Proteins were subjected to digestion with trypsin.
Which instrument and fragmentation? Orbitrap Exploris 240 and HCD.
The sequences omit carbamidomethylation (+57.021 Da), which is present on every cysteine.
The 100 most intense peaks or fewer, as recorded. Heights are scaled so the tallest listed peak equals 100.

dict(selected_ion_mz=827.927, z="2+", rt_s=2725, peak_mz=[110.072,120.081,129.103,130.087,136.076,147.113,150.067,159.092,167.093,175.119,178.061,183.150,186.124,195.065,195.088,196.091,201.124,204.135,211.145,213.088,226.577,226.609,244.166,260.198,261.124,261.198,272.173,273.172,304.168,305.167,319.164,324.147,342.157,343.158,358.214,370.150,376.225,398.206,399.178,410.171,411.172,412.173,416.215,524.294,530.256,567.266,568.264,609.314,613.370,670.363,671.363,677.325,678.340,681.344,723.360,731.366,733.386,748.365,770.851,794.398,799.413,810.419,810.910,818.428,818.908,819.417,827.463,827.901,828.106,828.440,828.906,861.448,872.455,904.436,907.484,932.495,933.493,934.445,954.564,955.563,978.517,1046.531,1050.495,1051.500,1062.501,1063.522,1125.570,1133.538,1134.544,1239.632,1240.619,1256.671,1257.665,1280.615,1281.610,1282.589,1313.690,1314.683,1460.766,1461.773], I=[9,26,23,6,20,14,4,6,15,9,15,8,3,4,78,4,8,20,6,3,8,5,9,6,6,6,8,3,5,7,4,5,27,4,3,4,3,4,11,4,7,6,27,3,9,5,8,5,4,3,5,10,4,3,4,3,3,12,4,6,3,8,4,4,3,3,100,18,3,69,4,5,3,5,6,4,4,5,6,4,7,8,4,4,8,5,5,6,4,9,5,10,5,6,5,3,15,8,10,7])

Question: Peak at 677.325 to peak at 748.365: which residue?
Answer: The spacing comes out at 71.040. That corresponds to alanine (A), residue mass 71.037.

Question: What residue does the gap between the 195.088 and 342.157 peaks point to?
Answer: A gap of 147.069 fits phenylalanine (F), residue mass 147.068.

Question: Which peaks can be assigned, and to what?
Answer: Imm-H = 110.072, Imm-F = 120.081, y1-H2O = 129.103, y1-NH3 = 130.087, y1 = 147.113, a2 = 167.093, internal PI-CO = 183.150, y2-H2O = 186.124, b2 = 195.088, b2+i = 196.091, y2 = 204.135, internal PI = 211.145, internal PD = 213.088, y3 = 319.164, b3-H2O = 324.147, b3 = 342.157, b3+i = 343.158, y4-H2O = 398.206, b4 = 399.178, y4 = 416.215, y5 = 530.256, b6 = 609.314, y6 = 677.325, b7 = 723.360, y7 = 748.365, b8 = 794.398, y15²⁺ = 799.413, y8 = 861.448, b9 = 907.484, y9 = 932.495, y9+i = 933.493, b10 = 978.517, y10 = 1046.531, b12 = 1239.632, y12 = 1256.671, y12+i = 1257.665, y13 = 1313.690, y13+i = 1314.683, y14 = 1460.766, y14+i = 1461.773

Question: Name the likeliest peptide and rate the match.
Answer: GHFGPINALAFNPDGK
Probability correct: 99%

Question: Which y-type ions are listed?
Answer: y1, y2, y3, y4, y5, y6, y7, y8, y9, y10, y12, y13, y14 and y15.

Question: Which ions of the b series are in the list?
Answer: b2, b3, b4, b6, b7, b8, b9, b10 and b12.